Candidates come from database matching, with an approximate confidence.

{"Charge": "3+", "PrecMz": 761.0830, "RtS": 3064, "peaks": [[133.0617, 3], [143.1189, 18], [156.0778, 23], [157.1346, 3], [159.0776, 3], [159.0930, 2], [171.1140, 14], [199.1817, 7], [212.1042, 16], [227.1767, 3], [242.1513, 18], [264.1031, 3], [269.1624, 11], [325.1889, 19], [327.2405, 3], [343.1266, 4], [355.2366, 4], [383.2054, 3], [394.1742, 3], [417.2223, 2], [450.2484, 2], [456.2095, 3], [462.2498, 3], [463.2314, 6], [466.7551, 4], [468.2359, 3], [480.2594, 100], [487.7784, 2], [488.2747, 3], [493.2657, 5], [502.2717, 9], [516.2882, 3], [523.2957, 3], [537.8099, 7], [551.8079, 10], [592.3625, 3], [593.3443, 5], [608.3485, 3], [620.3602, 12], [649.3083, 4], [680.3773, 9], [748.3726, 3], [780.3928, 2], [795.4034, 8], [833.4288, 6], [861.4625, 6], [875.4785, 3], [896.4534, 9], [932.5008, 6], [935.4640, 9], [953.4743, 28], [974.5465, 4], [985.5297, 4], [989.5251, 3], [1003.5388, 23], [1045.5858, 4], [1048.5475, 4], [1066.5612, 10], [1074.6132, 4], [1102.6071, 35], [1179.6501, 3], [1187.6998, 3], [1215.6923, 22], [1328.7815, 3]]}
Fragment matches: 156.0778 y1, 269.1624 y2, 383.2054 y3, 480.2594 y4, 593.3443 y5, 680.3773 y6, 795.4034 y7, 896.4534 y8, 953.4743 y9, 1066.5612 y10, 1179.6501 y11, 171.1140 b2, 242.1513 b3, 355.2366 b4, 620.3602 b6, 875.4785 b9, 1003.5388 b10, 502.2717 b10(2+), 1102.6071 b11, 551.8079 b11(2+), 1215.6923 b12, 608.3485 b12(2+), 1328.7815 b13, 462.2498 y4-H2O, 463.2314 y4-NH3, 935.4640 y9-H2O, 468.2359 y9-H2O(2+), 1048.5475 y10-H2O, 985.5297 b10-H2O, 493.2657 b10-H2O(2+), 143.1189 a2, 327.2405 a4, 592.3625 a6, 1074.6132 a11, 1187.6998 a12, 159.0776 internal-GT, 199.1817 internal-LI-CO, 212.1042 internal-PN, 227.1767 internal-LI, 325.1889 internal-IPN, 450.2484 internal-AIQH
Candidate peptides:
1) GLAIQHPGTQVLIGTDSIPNLH | almost certain, 99%
Molecular formula: C101H165N29O31; Calculated mass: 2280.2226 Da; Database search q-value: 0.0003; Residues whose order the peaks leave open: G1-L2, Q5-H6, P7-T9

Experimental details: Digested with trypsin. Which instrument and fragmentation? Orbitrap Exploris 480 and HCD.